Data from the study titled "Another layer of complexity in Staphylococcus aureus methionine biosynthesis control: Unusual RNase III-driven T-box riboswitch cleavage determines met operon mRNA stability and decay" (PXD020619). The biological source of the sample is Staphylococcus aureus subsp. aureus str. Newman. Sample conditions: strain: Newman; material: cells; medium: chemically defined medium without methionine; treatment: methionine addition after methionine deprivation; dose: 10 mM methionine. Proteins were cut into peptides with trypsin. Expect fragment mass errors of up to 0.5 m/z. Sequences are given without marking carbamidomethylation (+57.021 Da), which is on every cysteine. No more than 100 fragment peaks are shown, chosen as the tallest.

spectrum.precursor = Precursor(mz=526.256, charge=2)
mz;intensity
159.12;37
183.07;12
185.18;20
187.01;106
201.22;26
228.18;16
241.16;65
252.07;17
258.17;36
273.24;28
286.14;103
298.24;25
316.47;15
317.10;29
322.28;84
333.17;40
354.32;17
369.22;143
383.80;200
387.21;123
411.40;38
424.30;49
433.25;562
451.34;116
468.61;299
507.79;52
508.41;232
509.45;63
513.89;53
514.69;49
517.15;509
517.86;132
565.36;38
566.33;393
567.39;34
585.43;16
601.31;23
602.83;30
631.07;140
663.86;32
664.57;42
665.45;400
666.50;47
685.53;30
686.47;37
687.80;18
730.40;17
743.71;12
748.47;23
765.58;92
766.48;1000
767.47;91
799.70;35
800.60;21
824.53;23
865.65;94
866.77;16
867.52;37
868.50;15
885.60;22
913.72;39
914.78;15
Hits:
  DAVTVDEHR[Label:13C(6)15N(4)], 99%
Modified residues: a heavy SILAC label on R9; Chemical formula: C36[13C]6H68N10[15N]4O17; Theoretical neutral mass: 1050.4970 Da; Share of listed intensity explained: 69%; Bond coverage: 7 of 8; Protein match: FeS assembly protein SufD (sufD, A0A0H3KFA1); Position in protein: 135-143; Measured neutral mass: 1050.497 Da
Marked peaks: [(159.12, "a2"), (185.18, "y1"), (187.01, "b2"), (258.17, "a3"), (286.14, "b3"), (322.28, "y2"), (369.22, "b4-H2O"), (383.80, "y6++"), (387.21, "b4"), (433.25, "y7++"), (451.34, "y3"), (517.15, "prec-H2O++"), (566.33, "y4"), (567.39, "y4 M+1"), (601.31, "b6"), (665.45, "y5"), (666.50, "y5 M+1"), (730.40, "b7"), (748.47, "y6-H2O"), (766.48, "y6"), (767.47, "y6 M+1"), (865.65, "y7"), (866.77, "y7 M+1"), (867.52, "b8"), (868.50, "b8 M+1")]